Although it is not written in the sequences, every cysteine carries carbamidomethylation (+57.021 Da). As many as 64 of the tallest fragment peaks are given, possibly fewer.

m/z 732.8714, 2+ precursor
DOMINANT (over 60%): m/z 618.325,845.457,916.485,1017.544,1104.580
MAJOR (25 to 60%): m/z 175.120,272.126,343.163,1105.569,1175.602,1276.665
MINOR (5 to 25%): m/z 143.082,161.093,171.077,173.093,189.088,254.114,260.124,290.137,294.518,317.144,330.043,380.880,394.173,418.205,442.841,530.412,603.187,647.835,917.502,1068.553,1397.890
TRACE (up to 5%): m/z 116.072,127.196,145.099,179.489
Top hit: STTASTANLSLQDR (confidence 99%)
Precursor error: +4.5 ppm
Intensity explained: 78%
Cleavages seen: 10 of 13
Taxon: Homo sapiens
Marked peaks: 1104.580 = y10, 618.325 = y5, 1017.544 = y9, 845.457 = y7, 916.485 = y8, 272.126 = b3-H2O, 343.163 = b4-H2O, 1175.602 = b12, 175.120 = y1, 1276.665 = y12, 189.088 = b2, 171.077 = b2-H2O, 418.205 = y3, 290.137 = b3, 260.124 = TAS internal, 173.093 = TA internal, 161.093 = a2, 145.099 = TA-CO internal

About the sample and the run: The sample was prepared from Homo sapiens. The experiment used HCD for fragmentation.